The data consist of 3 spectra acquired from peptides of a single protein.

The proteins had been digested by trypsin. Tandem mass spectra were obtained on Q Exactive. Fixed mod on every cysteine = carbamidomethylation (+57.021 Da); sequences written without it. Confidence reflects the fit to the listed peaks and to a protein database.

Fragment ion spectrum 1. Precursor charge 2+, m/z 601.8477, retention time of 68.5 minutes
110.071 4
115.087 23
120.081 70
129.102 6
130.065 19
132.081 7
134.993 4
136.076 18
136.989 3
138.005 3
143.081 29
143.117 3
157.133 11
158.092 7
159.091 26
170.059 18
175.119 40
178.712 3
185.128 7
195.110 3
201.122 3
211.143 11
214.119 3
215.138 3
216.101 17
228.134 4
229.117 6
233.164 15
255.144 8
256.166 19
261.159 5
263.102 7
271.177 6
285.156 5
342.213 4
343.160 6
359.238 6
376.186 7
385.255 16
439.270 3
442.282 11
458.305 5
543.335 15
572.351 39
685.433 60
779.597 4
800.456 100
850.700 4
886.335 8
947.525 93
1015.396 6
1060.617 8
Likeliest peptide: AALFDINVALR [0.99]
Fragment ions: 175.119 y1+; 359.238 y3+; 458.305 y4+; 572.351 y5+; 685.433 y6+; 800.456 y7+; 947.525 y8+; 1060.617 y9+; 143.081 b2+; 256.166 b3+; 158.092 y1-NH3+; 271.177 y2-NH3+; 342.213 y3-NH3+; 115.087 a2+; 157.133 internal AL-CO; 185.128 internal AL; 201.122 internal DI-CO; 214.119 internal NV; 228.134 internal IN; 229.117 internal DI; 233.164 internal LF-CO; 261.159 internal LF; 263.102 internal FD; 285.156 internal NVA; 343.160 internal DIN; 376.186 internal LFD; 120.081 immonium F

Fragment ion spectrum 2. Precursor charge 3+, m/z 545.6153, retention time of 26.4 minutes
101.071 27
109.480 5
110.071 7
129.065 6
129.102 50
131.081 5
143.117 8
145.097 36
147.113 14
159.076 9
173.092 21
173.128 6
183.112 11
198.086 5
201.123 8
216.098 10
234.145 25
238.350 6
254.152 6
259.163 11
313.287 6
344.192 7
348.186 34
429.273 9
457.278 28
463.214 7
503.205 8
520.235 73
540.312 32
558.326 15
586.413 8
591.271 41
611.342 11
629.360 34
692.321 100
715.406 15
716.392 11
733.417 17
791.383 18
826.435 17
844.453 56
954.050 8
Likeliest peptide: KGTGLTASQVTAGDNSK [0.99]
Fragment ions: 147.113 y1+; 234.145 y2+; 348.186 y3+; 463.214 y4+; 520.235 y5+; 591.271 y6+; 692.321 y7+; 791.383 y8+; 344.192 b4+; 457.278 b5+; 558.326 b6+; 629.360 b7+; 716.392 b8+; 844.453 b9+; 129.102 y1-H2O+; 503.205 y5-NH3+; 540.312 b6-H2O+; 826.435 b9-H2O+; 129.065 internal AG; 131.081 internal GT-CO; 145.097 internal TA-CO; 159.076 internal GT; 173.092 internal TA; 173.128 internal VT-CO; 183.112 internal VT-H2O; 198.086 internal SQ-H2O; 201.123 internal VT; 216.098 internal SQ; 101.071 immonium Q

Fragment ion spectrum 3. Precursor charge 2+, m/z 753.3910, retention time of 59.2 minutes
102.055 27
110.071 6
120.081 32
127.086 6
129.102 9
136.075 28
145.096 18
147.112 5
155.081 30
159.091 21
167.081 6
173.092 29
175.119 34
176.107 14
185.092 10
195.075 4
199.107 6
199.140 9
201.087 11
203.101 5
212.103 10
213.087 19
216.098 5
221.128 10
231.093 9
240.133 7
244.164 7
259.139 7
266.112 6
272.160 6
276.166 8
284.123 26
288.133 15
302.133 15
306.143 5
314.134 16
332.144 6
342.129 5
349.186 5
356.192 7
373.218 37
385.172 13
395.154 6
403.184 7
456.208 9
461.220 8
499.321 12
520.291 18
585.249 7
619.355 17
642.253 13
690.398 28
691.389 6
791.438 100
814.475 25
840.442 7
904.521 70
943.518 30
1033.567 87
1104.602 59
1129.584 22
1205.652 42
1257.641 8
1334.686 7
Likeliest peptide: FTGAWESQIIPTR [0.99]
Fragment ions: 175.119 y1+; 276.166 y2+; 373.218 y3+; 814.475 y7+; 943.518 y8+; 1129.584 y9+; 1257.641 y11+; 306.143 b3+; 259.139 y2-NH3+; 356.192 y3-NH3+; 288.133 b3-H2O+; 221.128 a2+; 102.055 immonium E; 120.081 immonium F; 159.091 immonium W
Likely interfering peptide: ATETAEITAVMLTR, charge 2, m/z 753.89; its peaks: 173.092 b2+; 302.133 b3+; 403.184 b4+; 520.291 y4+; 619.355 y5+; 690.398 y6+; 791.438 y7+; 904.521 y8+; 1033.567 y9+; 1104.602 y10+; 1205.652 y11+; 1334.686 y12+

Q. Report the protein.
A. Ig-like domain-containing protein (HMPREF9195_01375, A0AA87TGB8, Treponema medium).